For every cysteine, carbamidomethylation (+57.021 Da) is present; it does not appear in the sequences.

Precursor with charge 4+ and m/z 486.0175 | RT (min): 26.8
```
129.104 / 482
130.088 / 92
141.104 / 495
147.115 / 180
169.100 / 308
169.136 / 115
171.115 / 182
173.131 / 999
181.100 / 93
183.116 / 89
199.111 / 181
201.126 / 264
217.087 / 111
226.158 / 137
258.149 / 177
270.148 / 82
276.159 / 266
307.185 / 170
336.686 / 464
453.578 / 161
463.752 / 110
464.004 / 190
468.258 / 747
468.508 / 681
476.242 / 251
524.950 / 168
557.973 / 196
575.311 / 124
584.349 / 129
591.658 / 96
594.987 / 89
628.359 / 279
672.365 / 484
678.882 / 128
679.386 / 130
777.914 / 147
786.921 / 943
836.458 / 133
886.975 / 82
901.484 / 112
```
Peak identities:
y1-H2O	129.104
y1-NH3	130.088
a2	141.104
y1	147.115
b2	169.100
VA internal	171.115
TV-CO internal	173.131
PT-H2O internal	181.100
TV-H2O internal	183.116
PT internal	199.111
TV internal	201.126
SE internal	217.087
PK internal	226.158
y2-H2O	258.149
b3	270.148
y2	276.159
y6++	336.686
y17++++	468.258
y17++++ isotope	468.508
y4	476.242
y14+++	524.950
y15+++	557.973
y5	575.311
PKETK internal	584.349
y16+++	591.658
y11++	628.359
y6	672.365
y12++	678.882
y12++ isotope	679.386
y14-H2O++	777.914
y14++	786.921
y15++	836.458
y16++	886.975
Best match: APTVSETPKETKPVAEEK
ID confidence: high, 99%
Calculated mass: 1940.0102 Da; Mass error: +15.8 ppm; Bonds covered: 11 of 17; Neutral mass: 1940.041 Da; Residues the ladder does not order: S5-E6, P8-K12, A15-E16

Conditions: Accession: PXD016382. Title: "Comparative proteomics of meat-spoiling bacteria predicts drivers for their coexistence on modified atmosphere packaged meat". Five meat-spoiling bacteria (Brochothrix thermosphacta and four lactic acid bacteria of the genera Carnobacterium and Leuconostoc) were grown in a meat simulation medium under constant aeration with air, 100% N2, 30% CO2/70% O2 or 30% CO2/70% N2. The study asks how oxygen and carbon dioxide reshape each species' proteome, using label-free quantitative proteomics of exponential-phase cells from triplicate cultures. Sample details: material: bacterial cells; medium: meat simulation medium; time: exponential growth phase. Digest: trypsin. MS/MS on Q Exactive HF-X, fragmentation by HCD.